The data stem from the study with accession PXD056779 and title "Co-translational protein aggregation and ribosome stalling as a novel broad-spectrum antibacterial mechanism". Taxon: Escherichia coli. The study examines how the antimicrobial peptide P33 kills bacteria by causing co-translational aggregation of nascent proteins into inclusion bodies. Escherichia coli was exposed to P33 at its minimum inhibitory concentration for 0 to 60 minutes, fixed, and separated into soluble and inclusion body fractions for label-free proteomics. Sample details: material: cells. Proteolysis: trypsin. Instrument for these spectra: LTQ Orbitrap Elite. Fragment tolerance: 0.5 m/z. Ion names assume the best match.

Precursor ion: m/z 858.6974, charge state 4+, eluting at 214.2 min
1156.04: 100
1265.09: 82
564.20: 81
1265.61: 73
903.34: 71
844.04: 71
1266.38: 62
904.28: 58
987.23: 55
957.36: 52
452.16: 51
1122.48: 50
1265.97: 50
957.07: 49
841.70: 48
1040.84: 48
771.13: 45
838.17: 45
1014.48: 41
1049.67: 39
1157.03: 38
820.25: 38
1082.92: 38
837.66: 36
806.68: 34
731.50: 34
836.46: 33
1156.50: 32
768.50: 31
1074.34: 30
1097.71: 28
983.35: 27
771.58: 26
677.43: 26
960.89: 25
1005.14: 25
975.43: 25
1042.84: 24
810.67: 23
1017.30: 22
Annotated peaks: 564.20: y(5)+, 677.43: y(6)+, 903.34: y(8)+, 1082.92: b(19)++, 1156.04: b(20)++, 771.13: b(20)+++, 820.25: b(21)+++, 1265.09: b(22)++, 844.04: b(22)+++, 957.07: b(25)+++, 1074.34: b(19)-NH3++
Proposed peptide: VEAGVIKDQLNQYLKPFGYFFAPELSTSNR
Probability: 90%
Chemical formula: C159H239N39O46
Share of listed intensity explained: 36%
Backbone bonds with an ion: 6 of 29
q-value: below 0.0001
Source protein: D-2-hydroxyglutarate dehydrogenase (ydiJ, P77748)
Taxon: Escherichia coli
Precursor neutral mass: 3430.760 Da
Residues whose order the peaks leave open: V1-Y19, P23-E24, S26-R30